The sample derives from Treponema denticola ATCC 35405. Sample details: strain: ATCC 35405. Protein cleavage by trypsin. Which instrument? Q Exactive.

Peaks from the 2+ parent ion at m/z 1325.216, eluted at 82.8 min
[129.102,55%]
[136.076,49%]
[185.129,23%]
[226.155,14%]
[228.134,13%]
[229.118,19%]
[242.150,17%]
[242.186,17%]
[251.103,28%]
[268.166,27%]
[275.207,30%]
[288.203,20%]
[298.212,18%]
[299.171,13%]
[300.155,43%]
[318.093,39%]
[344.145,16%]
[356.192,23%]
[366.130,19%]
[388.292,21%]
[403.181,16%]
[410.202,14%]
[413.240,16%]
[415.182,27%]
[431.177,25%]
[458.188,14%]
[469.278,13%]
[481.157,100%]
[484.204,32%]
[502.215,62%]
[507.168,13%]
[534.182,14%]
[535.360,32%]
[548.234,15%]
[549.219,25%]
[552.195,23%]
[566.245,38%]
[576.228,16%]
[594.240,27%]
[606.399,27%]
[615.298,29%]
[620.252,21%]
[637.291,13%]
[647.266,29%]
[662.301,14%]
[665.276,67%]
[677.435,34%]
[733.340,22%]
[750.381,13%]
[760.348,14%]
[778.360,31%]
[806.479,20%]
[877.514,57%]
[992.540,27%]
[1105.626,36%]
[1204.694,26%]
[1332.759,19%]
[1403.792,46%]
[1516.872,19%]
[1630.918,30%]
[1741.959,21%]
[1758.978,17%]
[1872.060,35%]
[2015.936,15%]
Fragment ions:
- 275.207: y2
- 388.292: y3
- 535.360: y4
- 606.399: y5
- 677.435: y6
- 806.479: y7
- 877.514: y8
- 992.540: y9
- 1105.626: y10
- 1204.694: y11
- 1332.759: y12
- 1403.792: y13
- 1516.872: y14
- 1630.918: y15
- 1758.978: y16
- 1872.060: y17
- 251.103: b2
- 366.130: b3
- 481.157: b4
- 594.240: b5
- 665.276: b6
- 778.360: b7
- 129.102: y1-18
- 1741.959: y16-17
- 576.228: b5-18
- 647.266: b6-18
- 760.348: b7-18
- 566.245: a5
- 185.129: internal IA
- 228.134: internal NL
- 229.118: internal DI
- 242.150: internal LQ
- 242.186: internal LK
- 298.212: internal IAI
- 299.171: internal NLA
- 300.155: internal DIA
- 318.093: internal SDD
- 344.145: internal DDI
- 356.192: internal LQN
- 413.240: internal DIAI
- 415.182: internal DDIA
- 431.177: internal SDDI
- 469.278: internal ILQN
- 136.076: immonium Y
Leading candidate: YSDDIAILQNLAQVLDAEAAFLKK (near certain, 99%)
Chemical formula: C120H193N29O38
Calculated mass: 2648.4061 Da
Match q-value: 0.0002
Protein's organism: Treponema denticola